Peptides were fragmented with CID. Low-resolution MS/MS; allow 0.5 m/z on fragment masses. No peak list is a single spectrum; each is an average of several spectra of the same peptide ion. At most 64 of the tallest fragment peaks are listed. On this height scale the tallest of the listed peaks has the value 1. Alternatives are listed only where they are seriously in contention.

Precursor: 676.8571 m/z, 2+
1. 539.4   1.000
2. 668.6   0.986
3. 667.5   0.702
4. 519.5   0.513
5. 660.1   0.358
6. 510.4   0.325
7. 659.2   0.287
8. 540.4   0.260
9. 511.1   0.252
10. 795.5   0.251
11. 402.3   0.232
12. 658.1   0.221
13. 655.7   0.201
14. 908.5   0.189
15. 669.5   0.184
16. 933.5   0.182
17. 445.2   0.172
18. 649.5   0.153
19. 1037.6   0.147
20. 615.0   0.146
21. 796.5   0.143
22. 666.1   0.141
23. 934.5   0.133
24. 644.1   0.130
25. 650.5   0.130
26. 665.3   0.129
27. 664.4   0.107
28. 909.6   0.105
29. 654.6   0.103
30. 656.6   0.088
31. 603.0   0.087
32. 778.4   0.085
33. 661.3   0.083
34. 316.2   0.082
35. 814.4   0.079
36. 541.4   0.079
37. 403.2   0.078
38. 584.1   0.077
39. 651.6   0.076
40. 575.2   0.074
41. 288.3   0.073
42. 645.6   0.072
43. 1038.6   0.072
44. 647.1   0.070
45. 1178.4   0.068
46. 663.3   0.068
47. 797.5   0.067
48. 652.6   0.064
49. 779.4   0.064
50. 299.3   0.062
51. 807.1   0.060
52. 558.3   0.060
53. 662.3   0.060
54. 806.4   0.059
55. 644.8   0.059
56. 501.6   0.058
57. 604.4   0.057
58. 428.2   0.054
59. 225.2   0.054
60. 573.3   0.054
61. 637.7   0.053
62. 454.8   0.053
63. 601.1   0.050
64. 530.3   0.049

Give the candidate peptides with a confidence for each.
{"WEEIQKHNLR": "99%"}

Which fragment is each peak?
{"y3": 402.3, "y4": 539.4, "y5": 667.5, "y6": 795.5, "y7": 908.5, "y7++": 454.8, "y8": 1037.6, "y8++": 519.5, "y9++": 584.1, "b2": 316.2, "b3": 445.2, "b4": 558.3, "b6": 814.4, "y6-NH3": 778.4, "y8-H2O++": 510.4, "b3-NH3": 428.2, "b7-H2O": 933.5, "a4": 530.3, "y3 iso1": 403.2, "y4 iso1": 540.4, "y6 iso1": 796.5, "y7 iso1": 909.6, "y8 iso1": 1038.6}

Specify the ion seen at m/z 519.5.
The m/z 519.5 peak is y8++, meaning the last 8 residues (EIQKHNLR), charge 2+.

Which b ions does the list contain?
b2, b3, b4 and b6.

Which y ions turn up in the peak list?
y3, y4, y5, y6, y7, y8 and y9.